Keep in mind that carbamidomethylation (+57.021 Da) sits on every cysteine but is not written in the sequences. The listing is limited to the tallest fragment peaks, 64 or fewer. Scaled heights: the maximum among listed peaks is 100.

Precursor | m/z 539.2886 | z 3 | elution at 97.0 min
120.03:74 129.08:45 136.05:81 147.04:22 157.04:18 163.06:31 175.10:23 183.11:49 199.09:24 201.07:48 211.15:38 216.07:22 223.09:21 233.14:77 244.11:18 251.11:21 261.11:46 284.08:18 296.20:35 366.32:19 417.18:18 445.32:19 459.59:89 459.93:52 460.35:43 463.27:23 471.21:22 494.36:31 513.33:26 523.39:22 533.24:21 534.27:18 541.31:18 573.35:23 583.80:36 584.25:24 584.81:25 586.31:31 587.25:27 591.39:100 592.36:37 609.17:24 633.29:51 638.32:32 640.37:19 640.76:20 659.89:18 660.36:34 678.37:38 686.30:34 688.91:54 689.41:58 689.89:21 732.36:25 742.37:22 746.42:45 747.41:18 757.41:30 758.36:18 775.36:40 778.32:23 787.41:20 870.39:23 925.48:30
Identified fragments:
147.04 y1 +K
284.08 y2 +H
199.09 y3++ +L
494.36 y4 +P
591.39 y5 +P
678.37 y6 +S
609.17 y10++
157.04 b1 +(+43.01)-L
660.36 b5
775.36 b6 +D
573.35 y5-H2O
129.08 a1 or y1-H2O
513.33 b4 or b8++
120.03 Imm-F
136.05 Imm-Y
592.36 y5 isotope
Sequence: (+43.01)-LKDLFDYSPPLHK - 0.85; or something unlisted - 0.15
Formula: C76H114N18O21
Theoretical neutral mass: 1614.8406 Da
Precursor mass error: +2.1 ppm
Explained intensity: 30%
Bonds covered: 10 of 12
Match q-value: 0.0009
Protein: Bcl-2-associated transcription factor 1 (BCLAF1, Q9NYF8)
Taxon: Homo sapiens
Neutral mass: 1614.844 Da
Order taken from the database: K2-D3, L4-F5

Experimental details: Sample from Homo sapiens. Proteins were proteolysed with trypsin. The peptide ions were fragmented by HCD; the mass spectrometer was Orbitrap Fusion Lumos. Expect fragment mass errors of up to 0.5 m/z.